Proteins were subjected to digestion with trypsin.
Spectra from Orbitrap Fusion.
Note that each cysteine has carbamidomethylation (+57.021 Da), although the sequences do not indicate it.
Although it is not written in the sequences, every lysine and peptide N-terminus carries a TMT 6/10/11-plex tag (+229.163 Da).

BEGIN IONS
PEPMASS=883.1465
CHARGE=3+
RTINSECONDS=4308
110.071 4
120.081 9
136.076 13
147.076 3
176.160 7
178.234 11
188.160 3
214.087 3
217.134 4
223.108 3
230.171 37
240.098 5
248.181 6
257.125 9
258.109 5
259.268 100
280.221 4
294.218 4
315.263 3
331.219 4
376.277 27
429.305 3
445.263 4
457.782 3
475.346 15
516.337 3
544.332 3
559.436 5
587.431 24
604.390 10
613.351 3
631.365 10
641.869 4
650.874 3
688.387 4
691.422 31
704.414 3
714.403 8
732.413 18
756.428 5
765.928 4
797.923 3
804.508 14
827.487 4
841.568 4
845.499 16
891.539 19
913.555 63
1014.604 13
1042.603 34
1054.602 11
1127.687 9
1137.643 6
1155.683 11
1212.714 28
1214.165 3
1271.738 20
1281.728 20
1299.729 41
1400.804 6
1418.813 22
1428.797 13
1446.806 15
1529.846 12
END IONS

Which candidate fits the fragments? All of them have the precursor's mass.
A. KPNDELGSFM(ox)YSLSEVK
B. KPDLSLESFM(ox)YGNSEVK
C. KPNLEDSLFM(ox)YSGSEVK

Candidate A: KPNDELGSFM(ox)YSLSEVK. Matched b and y ions stand at 15 for A, 6 for B and 7 for C.

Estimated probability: 99%
Fragment matches:
imm(F)	120.081
imm(Y)	136.076
whole tag	230.171
b1²⁺	294.218
y1	376.277
y2	475.346
a1	559.436
b1	587.431
y3	604.390
y4	691.422
y5	804.508
y6	891.539
b4	913.555
a5	1014.604
b5	1042.603
y7	1054.602
a6	1127.687
y8-CH4SO	1137.643
b6	1155.683
b7	1212.714
a8	1271.738
b8-H2O	1281.728
b8	1299.729
a9	1418.813
b9-H2O	1428.797
b9	1446.806
b10-CH4SO	1529.846